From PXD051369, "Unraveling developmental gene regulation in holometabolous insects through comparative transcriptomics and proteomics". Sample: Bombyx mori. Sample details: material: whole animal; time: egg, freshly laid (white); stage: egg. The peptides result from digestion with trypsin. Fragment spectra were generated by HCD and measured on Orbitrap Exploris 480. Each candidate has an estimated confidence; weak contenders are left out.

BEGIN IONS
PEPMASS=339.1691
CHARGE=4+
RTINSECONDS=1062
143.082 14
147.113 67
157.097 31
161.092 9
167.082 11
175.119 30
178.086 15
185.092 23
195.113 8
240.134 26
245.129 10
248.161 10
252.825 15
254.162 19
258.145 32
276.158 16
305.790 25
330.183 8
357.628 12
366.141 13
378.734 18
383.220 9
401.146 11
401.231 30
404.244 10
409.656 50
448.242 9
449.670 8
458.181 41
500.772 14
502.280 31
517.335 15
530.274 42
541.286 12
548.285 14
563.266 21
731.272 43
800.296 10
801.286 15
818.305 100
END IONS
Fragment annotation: 147.113 y1 | 276.158 y2 | 404.244 y3 | 517.335 y4 | 258.145 y2-18 | 378.734 y6-18^2 | 500.772 y8-18^2 | 161.092 a2
Proposed sequence: STM(+15.99)EDEKLKEK
Match confidence: 0.90
Modifications: oxidation on M3 | Matched intensity: 20% | Bond coverage: 4 of 10 | Protein: Heat shock 70 kDa protein cognate 4 (BmHSC70-4, Q8N0P2) | Residues: 551-561 | Protein's organism: Bombyx mori | Residues whose order the peaks leave open: S1-K7